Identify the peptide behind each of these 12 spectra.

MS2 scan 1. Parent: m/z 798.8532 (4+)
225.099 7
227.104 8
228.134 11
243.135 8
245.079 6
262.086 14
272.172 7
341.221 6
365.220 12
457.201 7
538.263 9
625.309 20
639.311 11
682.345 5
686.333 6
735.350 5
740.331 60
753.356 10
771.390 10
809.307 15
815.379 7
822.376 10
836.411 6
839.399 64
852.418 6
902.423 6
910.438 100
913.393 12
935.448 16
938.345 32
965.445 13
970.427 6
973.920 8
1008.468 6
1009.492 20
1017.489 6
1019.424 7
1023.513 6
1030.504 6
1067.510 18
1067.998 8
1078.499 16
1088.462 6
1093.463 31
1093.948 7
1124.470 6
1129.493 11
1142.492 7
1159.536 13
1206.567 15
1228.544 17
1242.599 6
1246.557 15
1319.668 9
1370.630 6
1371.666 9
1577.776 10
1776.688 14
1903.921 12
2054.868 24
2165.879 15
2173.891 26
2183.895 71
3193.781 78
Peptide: HSVDVTNC(cam)FSVPHNESEDEVAVDMEFAK (99%)
Ion assignments: {"b2": 225.099, "int(ED)": 245.079, "y3": 365.220, "b8^2+": 457.201, "b5": 538.263, "y5": 625.309, "b6": 639.311, "b7-18": 735.350, "y6": 740.331, "b7": 753.356, "y7-17": 822.376, "y7": 839.399, "y8": 910.438, "b8": 913.393, "b17^2+": 970.427, "y17^2+": 973.920, "y9": 1009.492, "b18-17^2+": 1019.424, "b10-18": 1129.493, "b11-18": 1228.544, "b11": 1246.557, "b18": 2054.868, "b19-18": 2165.879, "b19": 2183.895}

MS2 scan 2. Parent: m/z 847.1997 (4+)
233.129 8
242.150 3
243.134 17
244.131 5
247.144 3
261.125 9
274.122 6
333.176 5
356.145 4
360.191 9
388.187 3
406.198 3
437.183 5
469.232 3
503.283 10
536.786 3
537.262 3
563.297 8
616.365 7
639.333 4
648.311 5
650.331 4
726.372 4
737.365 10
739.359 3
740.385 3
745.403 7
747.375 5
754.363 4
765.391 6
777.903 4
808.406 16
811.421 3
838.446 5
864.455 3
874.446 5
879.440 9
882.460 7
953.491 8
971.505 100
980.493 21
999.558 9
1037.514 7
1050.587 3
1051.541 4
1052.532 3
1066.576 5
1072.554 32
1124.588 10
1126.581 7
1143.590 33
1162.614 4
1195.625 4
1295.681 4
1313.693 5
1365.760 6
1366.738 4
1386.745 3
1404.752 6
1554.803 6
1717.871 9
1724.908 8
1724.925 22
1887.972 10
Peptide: EIYPYVIQELRPTLDELGIATPEELGIDKA (90%)
Ion assignments: {"int(YP-28)": 233.129, "int(IQ)": 242.150, "b2": 243.134, "int(DK)": 244.131, "int(YP)": 261.125, "y3": 333.176, "int(PEE)": 356.145, "int(PYV)": 360.191, "b3-18": 388.187, "b3": 406.198, "int(PEEL)": 469.232, "y5": 503.283, "y10^2+": 536.786, "y11-18^2+": 563.297, "y6": 616.365, "int(PEELGI)": 639.333, "b5-18": 648.311, "y7": 745.403, "b6-18": 747.375, "b6": 765.391, "y8": 874.446, "y9-18": 953.491, "y9": 971.505, "y10": 1072.554, "y11": 1143.590, "y13-18": 1295.681, "y13": 1313.693, "b11-18": 1386.745, "b11": 1404.752}

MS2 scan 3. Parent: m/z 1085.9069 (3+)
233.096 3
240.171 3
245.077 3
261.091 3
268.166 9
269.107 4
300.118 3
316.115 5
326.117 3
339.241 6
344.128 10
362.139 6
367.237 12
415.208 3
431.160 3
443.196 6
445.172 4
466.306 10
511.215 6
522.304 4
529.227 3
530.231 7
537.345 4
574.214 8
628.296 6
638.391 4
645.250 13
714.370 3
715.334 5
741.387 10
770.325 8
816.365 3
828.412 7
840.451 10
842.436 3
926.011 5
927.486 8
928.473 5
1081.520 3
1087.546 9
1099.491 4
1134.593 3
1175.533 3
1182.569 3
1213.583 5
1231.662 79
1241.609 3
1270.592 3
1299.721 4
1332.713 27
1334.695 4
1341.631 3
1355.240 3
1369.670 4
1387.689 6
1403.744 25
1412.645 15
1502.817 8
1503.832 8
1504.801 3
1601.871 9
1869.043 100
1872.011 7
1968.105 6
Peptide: EMTVSPDSTQVLVPGLVVATPYNVHVYALR (90%)
Ion assignments: {"a2": 233.096, "b2": 261.091, "int(PGL)": 268.166, "int(SPD)": 300.118, "b3-18": 344.128, "b3": 362.139, "int(LVPG)": 367.237, "b4-18": 443.196, "int(PGLVV)": 466.306, "y4": 522.304, "int(PDSTQ)": 529.227, "b5-18": 530.231, "int(PGLVVA)": 537.345, "int(PDSTQV)": 628.296, "y17-18^2+": 926.011, "b11": 1175.533, "y10": 1231.662, "b12-18": 1270.592, "y11": 1332.713, "b13-18": 1369.670, "b13": 1387.689, "y12": 1403.744, "y13": 1502.817, "y13 M+1": 1503.832, "y14": 1601.871, "y17": 1869.043, "y18": 1968.105}

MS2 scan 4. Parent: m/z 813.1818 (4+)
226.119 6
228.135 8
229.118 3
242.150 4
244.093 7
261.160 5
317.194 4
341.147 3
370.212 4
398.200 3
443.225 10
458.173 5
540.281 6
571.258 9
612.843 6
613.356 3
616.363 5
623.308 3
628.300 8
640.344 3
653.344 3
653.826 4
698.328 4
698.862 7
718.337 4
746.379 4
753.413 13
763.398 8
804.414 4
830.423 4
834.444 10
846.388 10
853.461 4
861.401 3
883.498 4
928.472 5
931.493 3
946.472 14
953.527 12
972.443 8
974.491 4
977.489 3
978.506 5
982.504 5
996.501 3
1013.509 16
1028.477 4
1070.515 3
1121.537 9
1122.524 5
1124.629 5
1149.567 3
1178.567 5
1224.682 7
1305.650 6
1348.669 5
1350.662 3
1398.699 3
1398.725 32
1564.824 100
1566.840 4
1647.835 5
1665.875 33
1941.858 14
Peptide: LNNTPVTNQLQFTLTPAGDTGLTVHWLAAR (90%)
Ion assignments: {"int(PAG)": 226.119, "b2": 228.135, "int(QL)": 242.150, "int(AGD)": 244.093, "y3": 317.194, "int(PAGD)": 341.147, "int(QLQ)": 370.212, "b4": 443.225, "b5": 540.281, "y11^2+": 612.843, "y5": 616.363, "y13^2+": 698.862, "y6": 753.413, "y18-18^2+": 931.493, "y8": 953.527, "b9": 982.504, "y11": 1224.682, "y15": 1564.824, "b14-18": 1566.840, "y16-18": 1647.835, "y16": 1665.875}

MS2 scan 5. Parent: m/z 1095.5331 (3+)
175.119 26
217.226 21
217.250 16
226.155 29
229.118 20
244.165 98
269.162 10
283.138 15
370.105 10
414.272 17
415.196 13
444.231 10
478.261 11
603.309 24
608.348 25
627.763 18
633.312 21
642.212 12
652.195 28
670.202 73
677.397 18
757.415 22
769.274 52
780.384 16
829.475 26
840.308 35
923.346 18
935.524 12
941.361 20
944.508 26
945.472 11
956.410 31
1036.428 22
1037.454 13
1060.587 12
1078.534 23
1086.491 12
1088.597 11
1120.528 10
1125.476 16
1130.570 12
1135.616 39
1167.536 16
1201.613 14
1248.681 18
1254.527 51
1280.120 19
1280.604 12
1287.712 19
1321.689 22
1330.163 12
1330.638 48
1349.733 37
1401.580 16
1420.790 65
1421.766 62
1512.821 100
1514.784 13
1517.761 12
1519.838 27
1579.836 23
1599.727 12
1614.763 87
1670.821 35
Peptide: LRQEIEGAGSYTFFAPSNDAWDLLEAEVR (90%)
Ion assignments: {"y1": 175.119, "y5": 603.309, "y7": 829.475, "y8": 944.508, "y9": 1130.570, "y10": 1201.613, "y14": 1614.763, "b15": 1670.821}

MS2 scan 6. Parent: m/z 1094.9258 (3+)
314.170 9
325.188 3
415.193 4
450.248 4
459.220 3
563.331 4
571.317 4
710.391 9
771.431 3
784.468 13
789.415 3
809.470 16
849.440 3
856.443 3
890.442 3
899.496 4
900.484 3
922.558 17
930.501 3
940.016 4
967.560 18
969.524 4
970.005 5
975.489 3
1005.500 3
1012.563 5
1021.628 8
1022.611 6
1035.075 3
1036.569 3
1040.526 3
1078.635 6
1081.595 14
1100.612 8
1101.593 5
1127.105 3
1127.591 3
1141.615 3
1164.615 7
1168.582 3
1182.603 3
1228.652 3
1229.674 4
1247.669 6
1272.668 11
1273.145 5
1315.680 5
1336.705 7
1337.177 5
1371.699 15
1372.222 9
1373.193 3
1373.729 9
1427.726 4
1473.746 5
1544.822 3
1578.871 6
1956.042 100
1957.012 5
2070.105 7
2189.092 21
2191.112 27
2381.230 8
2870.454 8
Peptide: AGHALLFVIVGPVGPYFATGSFNPVSLLADPR (90%)
Ion assignments: {"b5": 450.248, "b6": 563.331, "y5": 571.317, "b7": 710.391, "y7": 771.431, "b8": 809.470, "b9": 922.558, "y9": 967.560, "b10": 1021.628, "b11": 1078.635, "y10": 1081.595, "b22^2+": 1101.593, "y11": 1228.652, "b25-18^2+": 1247.669, "y12": 1315.680, "y14": 1473.746, "y15": 1544.822}

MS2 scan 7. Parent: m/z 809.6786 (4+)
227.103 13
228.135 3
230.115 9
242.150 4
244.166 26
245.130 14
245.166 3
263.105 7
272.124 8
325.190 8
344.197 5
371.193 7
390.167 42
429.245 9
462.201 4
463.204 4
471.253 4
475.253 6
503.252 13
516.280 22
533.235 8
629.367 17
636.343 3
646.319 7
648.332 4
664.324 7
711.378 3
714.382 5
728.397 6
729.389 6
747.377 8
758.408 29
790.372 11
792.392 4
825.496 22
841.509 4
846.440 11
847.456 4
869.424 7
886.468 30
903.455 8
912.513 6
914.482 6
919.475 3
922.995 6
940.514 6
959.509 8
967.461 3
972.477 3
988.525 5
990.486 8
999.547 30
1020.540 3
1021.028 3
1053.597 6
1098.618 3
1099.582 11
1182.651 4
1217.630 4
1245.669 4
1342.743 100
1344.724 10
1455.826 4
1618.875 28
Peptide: SAASYALGSISVGNLPEYLPFVLQEISGQPK (99%)
Ion assignments: {"int(PE)": 227.103, "int(NL)": 228.135, "b3": 230.115, "int(LQ)": 242.150, "y2": 244.166, "int(PF)": 245.130, "int(NLP)": 325.190, "int(PFV)": 344.197, "y7-17^2+": 371.193, "int(PEY)": 390.167, "y4": 429.245, "b5-18": 462.201, "int(LPEY)": 503.252, "y5": 516.280, "b6-18": 533.235, "y6": 629.367, "b7-18": 646.319, "b7": 664.324, "int(PFVLQE)": 714.382, "int(PEYLPF)": 747.377, "y7": 758.408, "b9-18": 790.372, "y8": 886.468, "b10-18": 903.455, "y16-17^2+": 914.482, "y16^2+": 922.995, "b11-18": 990.486, "y9": 999.547, "y10": 1098.618, "y11": 1245.669, "y12": 1342.743, "y13": 1455.826, "y14": 1618.875}

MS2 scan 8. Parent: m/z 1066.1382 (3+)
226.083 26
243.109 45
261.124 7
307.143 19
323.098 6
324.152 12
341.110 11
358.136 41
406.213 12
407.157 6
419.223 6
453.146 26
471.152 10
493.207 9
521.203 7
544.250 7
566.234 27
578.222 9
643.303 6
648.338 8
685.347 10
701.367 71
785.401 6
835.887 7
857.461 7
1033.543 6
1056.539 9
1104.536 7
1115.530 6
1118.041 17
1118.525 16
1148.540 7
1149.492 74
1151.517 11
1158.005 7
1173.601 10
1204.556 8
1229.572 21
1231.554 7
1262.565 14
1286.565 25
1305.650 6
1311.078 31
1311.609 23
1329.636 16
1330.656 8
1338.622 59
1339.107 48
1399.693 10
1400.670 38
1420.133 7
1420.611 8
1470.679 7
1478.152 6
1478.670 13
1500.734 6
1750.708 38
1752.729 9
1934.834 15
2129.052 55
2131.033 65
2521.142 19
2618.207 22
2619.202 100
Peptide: NQDYGPPEYVVALGEFMHPC(cam)EDEIVC(cam)K (90%)
Ion assignments: {"b2-17": 226.083, "b2": 243.109, "y2": 307.143, "b3-17": 341.110, "b3": 358.136, "y3": 406.213, "int(QDY)": 407.157, "a4": 493.207, "b4": 521.203, "y9-18^2+": 566.234, "b5": 578.222, "y5": 648.338, "y19^2+": 1148.540, "y9": 1149.492, "y20-17^2+": 1204.556, "b11": 1262.565, "y10": 1286.565, "y23^2+": 1338.622, "y24^2+": 1420.133, "y14": 1750.708, "y16": 1934.834, "y22": 2619.202}

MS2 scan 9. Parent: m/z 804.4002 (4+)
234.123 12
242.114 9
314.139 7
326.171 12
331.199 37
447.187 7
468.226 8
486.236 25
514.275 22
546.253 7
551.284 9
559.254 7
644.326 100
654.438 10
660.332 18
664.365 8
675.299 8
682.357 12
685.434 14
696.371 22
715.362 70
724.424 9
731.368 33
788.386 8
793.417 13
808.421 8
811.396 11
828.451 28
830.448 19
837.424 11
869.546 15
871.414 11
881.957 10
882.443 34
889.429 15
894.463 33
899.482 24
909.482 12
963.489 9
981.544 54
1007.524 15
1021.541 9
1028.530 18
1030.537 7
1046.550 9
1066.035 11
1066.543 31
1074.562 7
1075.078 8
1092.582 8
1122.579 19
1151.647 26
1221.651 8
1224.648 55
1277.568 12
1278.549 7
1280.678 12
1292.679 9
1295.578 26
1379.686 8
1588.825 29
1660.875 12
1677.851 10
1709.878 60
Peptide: IC(cam)GLDPNTTLGFYFEVVNQHNAPIPQGGR (90%)
Ion assignments: {"y5": 514.275, "b5": 559.254, "y15^2+": 808.421, "y16^2+": 881.957, "y9": 909.482, "y17^2+": 963.489, "y10": 1046.550}

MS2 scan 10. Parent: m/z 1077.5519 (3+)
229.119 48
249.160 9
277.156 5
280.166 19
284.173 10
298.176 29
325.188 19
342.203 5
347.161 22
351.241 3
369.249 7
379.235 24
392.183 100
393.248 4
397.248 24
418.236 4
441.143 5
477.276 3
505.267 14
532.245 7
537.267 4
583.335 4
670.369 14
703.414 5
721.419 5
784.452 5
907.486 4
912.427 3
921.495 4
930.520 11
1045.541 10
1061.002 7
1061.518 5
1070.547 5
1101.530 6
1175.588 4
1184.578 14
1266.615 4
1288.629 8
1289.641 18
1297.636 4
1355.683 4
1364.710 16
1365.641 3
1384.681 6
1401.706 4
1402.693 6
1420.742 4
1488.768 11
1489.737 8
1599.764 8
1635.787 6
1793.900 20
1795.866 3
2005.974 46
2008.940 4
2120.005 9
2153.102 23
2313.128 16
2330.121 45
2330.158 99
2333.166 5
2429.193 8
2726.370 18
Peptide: DIYLPVTVPINPDGTFSINEDFLSWIHK (99%)
Ion assignments: {"b2": 229.119, "int(IY-28)": 249.160, "int(IY)": 277.156, "int(PVT-18)": 280.166, "y2": 284.173, "int(PVT)": 298.176, "int(PIN)": 325.188, "b3": 392.183, "int(PVTV)": 397.248, "b4": 505.267, "int(PINPD)": 537.267, "y4": 583.335, "y5": 670.369, "y7": 930.520, "y8": 1045.541, "y10": 1288.629, "y11-17": 1384.681, "y11": 1401.706, "b13-17": 1420.742, "y12": 1488.768, "y13": 1635.787, "y15": 1793.900, "y17": 2005.974, "y18": 2120.005, "y20-17": 2313.128, "y20": 2330.158, "y21": 2429.193, "y24": 2726.370}

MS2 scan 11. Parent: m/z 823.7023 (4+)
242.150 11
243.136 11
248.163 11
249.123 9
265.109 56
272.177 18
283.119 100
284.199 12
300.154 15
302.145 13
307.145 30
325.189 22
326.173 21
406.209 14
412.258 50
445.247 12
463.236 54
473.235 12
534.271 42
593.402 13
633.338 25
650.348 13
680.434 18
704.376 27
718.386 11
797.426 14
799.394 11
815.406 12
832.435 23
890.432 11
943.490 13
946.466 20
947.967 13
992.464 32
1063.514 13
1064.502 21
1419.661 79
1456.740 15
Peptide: GLLPLVSILGLPNLPIDFPTSAAC(cam)QAVAGVC(cam)K (90%)
Ion assignments: {"int(AVA)": 242.150, "b3": 284.199, "y2": 307.145, "int(LPN)": 325.189, "int(PID)": 326.173, "y3": 406.209, "y4": 463.236, "y5": 534.271, "b6": 593.402, "y6": 633.338, "int(PNLPID)": 650.348, "b7": 680.434, "y7": 704.376, "y8-17": 815.406, "y8": 832.435, "y18^2+": 946.466, "y9": 992.464, "y10": 1063.514, "y14": 1419.661}

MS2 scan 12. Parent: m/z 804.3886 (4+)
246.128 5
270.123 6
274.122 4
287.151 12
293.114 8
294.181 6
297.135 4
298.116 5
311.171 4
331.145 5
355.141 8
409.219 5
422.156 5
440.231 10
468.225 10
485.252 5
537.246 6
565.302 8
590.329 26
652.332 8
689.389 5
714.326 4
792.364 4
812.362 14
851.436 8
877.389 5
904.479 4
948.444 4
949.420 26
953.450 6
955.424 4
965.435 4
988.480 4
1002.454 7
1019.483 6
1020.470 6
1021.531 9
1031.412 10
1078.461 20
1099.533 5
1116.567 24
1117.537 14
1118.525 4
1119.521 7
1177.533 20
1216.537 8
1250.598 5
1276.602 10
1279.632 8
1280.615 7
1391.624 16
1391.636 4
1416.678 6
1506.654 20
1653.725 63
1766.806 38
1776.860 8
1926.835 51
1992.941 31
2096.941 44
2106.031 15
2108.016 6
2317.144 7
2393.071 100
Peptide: GFYEEVSSPLLSEVNFHYPDNTVNSLTR (90%)
Ion assignments: {"y5-17^2+": 287.151, "int(YEE)": 422.156, "y5": 590.329, "y6": 689.389, "b7": 812.362, "y8": 904.479, "y16^2+": 953.450, "y17-17^2+": 988.480, "y10-17": 1099.533, "y10": 1116.567, "y11": 1279.632, "y12": 1416.678, "y15": 1776.860, "y17": 1992.941, "y18": 2106.031}

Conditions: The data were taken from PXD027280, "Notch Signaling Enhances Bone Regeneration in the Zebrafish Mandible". The sample was obtained from Danio rerio. The study asks how Notch signaling affects bone regeneration after mandibular injury in zebrafish, using pharmacological Notch inhibition and conditional transgenic Notch stimulation. Proteomics of the regenerating mandible tissue was used to examine how Notch shapes the metabolic landscape of the callus. Peptides were produced with trypsin as the protease. The spectra were recorded on Q Exactive HF. Charge deconvolution was applied to those fragments whose charge was readable.